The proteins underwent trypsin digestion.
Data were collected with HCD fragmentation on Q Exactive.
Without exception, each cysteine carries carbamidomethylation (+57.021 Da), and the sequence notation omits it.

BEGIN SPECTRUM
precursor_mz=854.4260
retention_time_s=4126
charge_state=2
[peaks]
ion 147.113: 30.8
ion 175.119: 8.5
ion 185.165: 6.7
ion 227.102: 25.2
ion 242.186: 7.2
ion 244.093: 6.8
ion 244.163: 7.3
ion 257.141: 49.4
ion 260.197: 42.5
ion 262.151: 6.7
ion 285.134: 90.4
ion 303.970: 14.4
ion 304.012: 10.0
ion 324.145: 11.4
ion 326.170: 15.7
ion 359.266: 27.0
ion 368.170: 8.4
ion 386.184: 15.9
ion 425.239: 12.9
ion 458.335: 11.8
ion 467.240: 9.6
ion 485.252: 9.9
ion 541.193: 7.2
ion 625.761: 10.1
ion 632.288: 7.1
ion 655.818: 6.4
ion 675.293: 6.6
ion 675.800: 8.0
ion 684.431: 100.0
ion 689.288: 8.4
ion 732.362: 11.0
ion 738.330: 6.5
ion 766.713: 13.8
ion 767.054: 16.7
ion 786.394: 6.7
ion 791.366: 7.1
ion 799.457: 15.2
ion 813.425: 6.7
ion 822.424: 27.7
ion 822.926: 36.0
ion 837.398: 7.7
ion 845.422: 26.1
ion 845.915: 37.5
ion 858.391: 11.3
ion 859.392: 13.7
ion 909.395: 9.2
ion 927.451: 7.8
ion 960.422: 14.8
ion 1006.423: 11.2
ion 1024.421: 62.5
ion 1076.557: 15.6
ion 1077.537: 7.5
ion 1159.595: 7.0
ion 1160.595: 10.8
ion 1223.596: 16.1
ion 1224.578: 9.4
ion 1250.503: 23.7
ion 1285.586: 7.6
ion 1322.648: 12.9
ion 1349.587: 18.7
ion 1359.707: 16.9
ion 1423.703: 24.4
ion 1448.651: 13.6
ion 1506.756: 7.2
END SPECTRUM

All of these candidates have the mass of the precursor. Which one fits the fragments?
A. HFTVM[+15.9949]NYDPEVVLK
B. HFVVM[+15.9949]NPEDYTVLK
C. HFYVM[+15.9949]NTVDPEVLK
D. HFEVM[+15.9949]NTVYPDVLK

A. b and y ions matched: 20 for A, 8 for B, 10 for C and 8 for D.

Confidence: almost certain
Peak annotations:
684.431,y6
285.134,b2
1024.421,b8
257.141,a2
260.197,y2
845.915,parent-NH3 2+
822.926,parent-CH4SO 2+ isotope
147.113,y1
822.424,parent-CH4SO 2+
359.266,y3
845.422,parent-H2O 2+
227.102,internal PE
1423.703,y12
1250.503,b10
1349.587,b11
1359.707,y12-CH4SO
1223.596,y10
386.184,b3
326.170,internal PEV
1076.557,y9
799.457,y7
960.422,b8-CH4SO
1448.651,b12
425.239,internal PEVV
458.335,y4
625.761,b10 2+
485.252,b4
467.240,b4-H2O
909.395,b7
368.170,b3-H2O
675.800,b11 2+ isotope
1285.586,b11-CH4SO
242.186,y2-H2O
632.288,b5
1159.595,y10-CH4SO
675.293,b11 2+